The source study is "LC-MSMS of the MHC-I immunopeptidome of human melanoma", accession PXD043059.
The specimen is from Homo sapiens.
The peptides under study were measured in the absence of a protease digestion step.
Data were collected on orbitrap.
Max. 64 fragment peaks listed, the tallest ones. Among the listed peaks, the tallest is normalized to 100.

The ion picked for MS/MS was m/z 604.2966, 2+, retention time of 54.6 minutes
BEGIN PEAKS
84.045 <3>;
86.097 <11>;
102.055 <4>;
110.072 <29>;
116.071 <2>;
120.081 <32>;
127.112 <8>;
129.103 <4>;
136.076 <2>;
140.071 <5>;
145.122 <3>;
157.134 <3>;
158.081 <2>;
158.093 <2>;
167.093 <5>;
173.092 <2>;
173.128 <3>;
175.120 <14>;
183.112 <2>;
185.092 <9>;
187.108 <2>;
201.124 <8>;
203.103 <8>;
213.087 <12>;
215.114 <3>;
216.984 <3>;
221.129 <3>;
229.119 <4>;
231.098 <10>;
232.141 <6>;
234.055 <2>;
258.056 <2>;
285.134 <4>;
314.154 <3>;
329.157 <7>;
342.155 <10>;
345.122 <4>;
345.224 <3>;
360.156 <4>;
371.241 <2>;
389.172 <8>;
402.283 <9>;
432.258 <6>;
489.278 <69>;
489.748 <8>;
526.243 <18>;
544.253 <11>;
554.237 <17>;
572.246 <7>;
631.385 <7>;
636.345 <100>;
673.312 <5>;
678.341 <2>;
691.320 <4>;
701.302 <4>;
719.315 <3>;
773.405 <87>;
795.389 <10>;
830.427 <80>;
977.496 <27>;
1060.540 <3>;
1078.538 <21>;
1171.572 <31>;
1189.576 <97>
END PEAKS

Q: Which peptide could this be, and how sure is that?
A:
  ETFGHFGSLGR [0.99]

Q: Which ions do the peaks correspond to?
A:
y1	175.120
y2	232.141
y3	345.224
y4	432.258
y5	489.278
y6	636.345
y7	773.405
y8	830.427
y9	977.496
y10	1078.538
b2	231.098
b5	572.246
b6	719.315
y1-NH3	158.093
y2-NH3	215.114
y10-H2O	1060.540
b2-H2O	213.087
b5-H2O	554.237
b6-H2O	701.302
a1	102.055
a2	203.103
a5	544.253
a6	691.320
int(SL-CO)	173.128
int(SL-H2O)	183.112
int(SL)	201.124
int(HF)	285.134
int(FGH)	342.155
imm. E-H2O	84.045
imm. L/I	86.097
imm. H	110.072
imm. F	120.081

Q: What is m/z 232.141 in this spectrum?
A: Ion: y2. m/z: 232.141. Corresponds to the last 2 residues (GR), charge 1+.

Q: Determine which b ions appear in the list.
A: b2, b5 and b6.